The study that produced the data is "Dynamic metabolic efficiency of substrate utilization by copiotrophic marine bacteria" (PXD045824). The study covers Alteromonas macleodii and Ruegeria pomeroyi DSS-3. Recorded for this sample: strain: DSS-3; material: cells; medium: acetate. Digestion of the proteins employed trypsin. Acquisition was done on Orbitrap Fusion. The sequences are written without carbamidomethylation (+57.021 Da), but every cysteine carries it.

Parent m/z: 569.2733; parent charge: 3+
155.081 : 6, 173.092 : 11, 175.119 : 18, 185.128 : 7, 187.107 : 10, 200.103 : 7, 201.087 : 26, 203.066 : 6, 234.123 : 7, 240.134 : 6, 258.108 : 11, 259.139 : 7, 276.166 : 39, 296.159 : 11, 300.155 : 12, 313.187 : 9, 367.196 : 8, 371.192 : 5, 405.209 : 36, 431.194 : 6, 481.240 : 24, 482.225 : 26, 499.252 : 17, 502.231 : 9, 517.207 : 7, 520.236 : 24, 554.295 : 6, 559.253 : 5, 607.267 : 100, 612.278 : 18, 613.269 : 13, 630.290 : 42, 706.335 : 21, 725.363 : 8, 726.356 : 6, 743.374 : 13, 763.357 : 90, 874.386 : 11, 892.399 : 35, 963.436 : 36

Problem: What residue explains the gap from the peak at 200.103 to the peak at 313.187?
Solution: The gap comes to 113.084. The residue that fits is leucine or isoleucine (L/I), residue mass 113.084.

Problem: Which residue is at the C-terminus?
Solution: R, arginine.

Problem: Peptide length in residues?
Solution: Number of residues: 16.

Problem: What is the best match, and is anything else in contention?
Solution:
- QALADMIAEGVSDETR | 99%

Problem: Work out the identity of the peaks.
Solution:
175.119 y1 +R
276.166 y2 +T
405.209 y3 +E
520.236 y4 +D
607.267 y5 +S
706.335 y6 +V
763.357 y7 +G
892.399 y8 +E
963.436 y9 +A
482.225 y9++
200.103 b2 +QA
313.187 b3 +L
499.252 b5 +AD
630.290 b6 +M
743.374 b7 +I
259.139 y2-NH3
874.386 y8-H2O
296.159 b3-NH3
367.196 b4-NH3
481.240 b5-H2O
612.278 b6-H2O
613.269 b6-NH3
725.363 b7-H2O
173.092 internal AE-CO
185.128 internal AL
187.107 internal VS
201.087 internal AE
203.066 internal SD
258.108 internal AEG
300.155 internal LAD
371.192 internal ALAD
431.194 internal LADM

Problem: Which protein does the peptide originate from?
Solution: NADH-quinone oxidoreductase (nuoG, Q5LPS5, Ruegeria pomeroyi), residues 424 to 439.

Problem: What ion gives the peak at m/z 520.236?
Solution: The annotation at m/z 520.236 is y4, which stands for the last 4 residues (DETR), charge 1+.

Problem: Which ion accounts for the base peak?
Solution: Ion: y5. m/z: 607.267. Corresponds to the last 5 residues (SDETR), charge 1+.